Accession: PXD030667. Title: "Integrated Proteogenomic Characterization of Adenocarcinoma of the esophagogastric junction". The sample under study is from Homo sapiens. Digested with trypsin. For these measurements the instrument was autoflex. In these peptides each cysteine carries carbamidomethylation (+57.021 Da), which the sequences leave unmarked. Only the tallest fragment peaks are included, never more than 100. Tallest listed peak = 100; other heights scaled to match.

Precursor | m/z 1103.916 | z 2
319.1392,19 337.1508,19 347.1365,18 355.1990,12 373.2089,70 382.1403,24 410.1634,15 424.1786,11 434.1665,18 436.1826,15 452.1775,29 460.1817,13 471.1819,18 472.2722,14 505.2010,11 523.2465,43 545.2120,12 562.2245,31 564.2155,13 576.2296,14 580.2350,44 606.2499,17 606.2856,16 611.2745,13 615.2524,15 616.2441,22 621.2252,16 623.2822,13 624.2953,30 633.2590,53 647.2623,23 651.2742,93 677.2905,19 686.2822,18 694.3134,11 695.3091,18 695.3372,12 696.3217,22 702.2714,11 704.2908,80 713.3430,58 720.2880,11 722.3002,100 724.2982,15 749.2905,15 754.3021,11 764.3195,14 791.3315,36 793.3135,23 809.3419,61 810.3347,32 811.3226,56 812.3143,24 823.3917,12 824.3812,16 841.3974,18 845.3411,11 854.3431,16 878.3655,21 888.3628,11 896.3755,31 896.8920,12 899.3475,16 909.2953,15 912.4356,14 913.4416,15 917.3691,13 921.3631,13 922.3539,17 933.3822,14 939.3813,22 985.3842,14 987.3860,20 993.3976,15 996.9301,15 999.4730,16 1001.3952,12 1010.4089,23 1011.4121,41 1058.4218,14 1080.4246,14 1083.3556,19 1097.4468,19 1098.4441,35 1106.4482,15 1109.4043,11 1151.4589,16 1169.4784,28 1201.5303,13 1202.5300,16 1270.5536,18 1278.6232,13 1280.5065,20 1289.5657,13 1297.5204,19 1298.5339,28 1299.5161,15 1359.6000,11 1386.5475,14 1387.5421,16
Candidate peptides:
1. GGSYSQAASSN(deam)SAQGS(ph)DVS(ph)LTA via the M+1 peak [strong, 90%]
Modified residues: deamidation on N11, phosphorylation on S16 and phosphorylation on S19; Chemical formula: C81H130N24O44P2; Calculated mass: 2204.8148 Da; Explained intensity: 53%; Protein: Putative HLA class I histocompatibility antigen, alpha chain H (HLA-H, P01893); Location: 341-362; Protein's organism: Homo sapiens; Order not shown by the fragments: G1-S5, G15-V18, S19-A22
Assignments:
347.14: b(4)-H2O
373.21: y(4)-H3PO4
382.14: int S(ph)LT
434.17: b(5)-H2O
452.18: b(5)
471.18: y(4)
472.27: y(5)-H3PO4
562.22: b(6)-H2O
580.24: b(6)
623.28: a(7)
633.26: b(7)-H2O
651.27: b(7)
694.31: a(8)
704.29: b(8)-H2O
722.30: b(8)
754.30: y(7)-H3PO4
791.33: b(9)-H2O
809.34: b(9)
811.32: y(8)-H3PO4
878.37: b(10)-H2O
896.38: b(10)
909.30: y(8)
939.38: y(9)-H3PO4
993.40: b(11)-H2O
1010.41: y(10)-H3PO4
1011.41: b(11)
1080.42: b(12)-H2O
1097.45: y(11)-H3PO4
1098.44: b(12)
1151.46: b(13)-H2O
1169.48: b(13)
1280.51: b(14)-NH3
1297.52: b(14)
1298.53: b(14) M+1
1299.52: y(13)-H3PO4
1386.55: y(14)-H3PO4
1387.54: y(14)-H3PO4 M+1